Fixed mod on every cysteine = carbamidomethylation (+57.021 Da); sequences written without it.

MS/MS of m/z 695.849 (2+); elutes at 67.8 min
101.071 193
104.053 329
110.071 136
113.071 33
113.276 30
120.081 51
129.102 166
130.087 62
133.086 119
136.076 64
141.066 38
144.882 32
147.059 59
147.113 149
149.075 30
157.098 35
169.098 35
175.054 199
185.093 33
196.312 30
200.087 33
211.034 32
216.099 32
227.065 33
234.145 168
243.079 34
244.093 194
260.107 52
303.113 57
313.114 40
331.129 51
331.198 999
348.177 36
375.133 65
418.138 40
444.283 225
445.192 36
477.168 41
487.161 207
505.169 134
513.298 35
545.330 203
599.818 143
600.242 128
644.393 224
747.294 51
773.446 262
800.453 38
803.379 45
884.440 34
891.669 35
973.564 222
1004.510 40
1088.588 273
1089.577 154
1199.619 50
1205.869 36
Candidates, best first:
#1 (+43.01)-MQDSLEVTLPSK (prob. 0.99)
Modifications: carbamylation on the N-terminus; Explained intensity: 77%; Bonds covered: 11 of 11; Protein: Transcription cofactor vestigial-like protein 3 (VGLL3, A8MV65); Position in protein: 51-62
Marked peaks:
* 101.071 = imm Q
* 104.053 = imm M
* 129.102 = y1-H2O+
* 130.087 = y1-NH3+
* 147.059 = a1+
* 147.113 = y1+
* 157.098 = int(PS-CO)
* 175.054 = b1+
* 185.093 = int(PS)
* 216.099 = int(QD-CO)
* 234.145 = y2+
* 244.093 = int(QD)
* 303.113 = b2+
* 331.198 = y3+
* 418.138 = b3+
* 444.283 = y4+
* 445.192 = int(DSLE)
* 487.161 = b4-H2O+
* 505.169 = b4+
* 545.330 = y5+
* 599.818 = y11-H2O++
* 600.242 = b5-H2O+
* 644.393 = y6+
* 747.294 = b6+
* 773.446 = y7+
* 973.564 = y9+
* 1088.588 = y10+
* 1199.619 = y11-NH3+

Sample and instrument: Organism(s): Homo sapiens. The digestion used trypsin. Fragment ions were generated by HCD.